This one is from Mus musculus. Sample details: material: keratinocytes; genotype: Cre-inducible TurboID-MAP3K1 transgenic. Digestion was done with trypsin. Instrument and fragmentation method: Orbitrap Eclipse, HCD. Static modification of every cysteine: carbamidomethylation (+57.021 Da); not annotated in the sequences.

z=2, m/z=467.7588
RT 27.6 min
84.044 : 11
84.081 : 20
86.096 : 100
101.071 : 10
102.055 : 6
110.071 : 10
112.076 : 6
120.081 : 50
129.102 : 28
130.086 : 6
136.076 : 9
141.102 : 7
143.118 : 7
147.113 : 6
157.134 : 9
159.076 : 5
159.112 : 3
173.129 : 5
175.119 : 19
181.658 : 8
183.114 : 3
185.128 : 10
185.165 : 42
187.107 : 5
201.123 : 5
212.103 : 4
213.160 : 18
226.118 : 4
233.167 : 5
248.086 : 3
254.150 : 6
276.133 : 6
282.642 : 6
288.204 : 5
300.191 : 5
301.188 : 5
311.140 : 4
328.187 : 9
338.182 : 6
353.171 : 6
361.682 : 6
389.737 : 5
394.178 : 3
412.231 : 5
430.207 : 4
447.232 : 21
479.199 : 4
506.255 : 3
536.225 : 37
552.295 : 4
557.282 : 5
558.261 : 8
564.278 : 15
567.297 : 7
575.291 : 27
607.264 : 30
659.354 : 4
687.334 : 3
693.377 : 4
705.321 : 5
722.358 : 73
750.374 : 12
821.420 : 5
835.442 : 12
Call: VLFQNTGR
Posterior probability: 99%
Modified residues: none | Intensity explained: 54% | Bonds covered: 5 of 7 | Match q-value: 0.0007 | Measured neutral mass: 933.503 Da
Assigned peaks: y1 at 175.119, y4 at 447.232, y5 at 575.291, y6 at 722.358, y6^2+ at 361.682, y7 at 835.442, b2 at 213.160, y4-NH3 at 430.207, y5-H2O at 557.282, y5-NH3 at 558.261, y6-NH3^2+ at 353.171, a2 at 185.165, TG internal at 159.076, FQ internal at 276.133, imm Q-NH3 at 84.044, imm L/I at 86.096, imm Q at 101.071, imm F at 120.081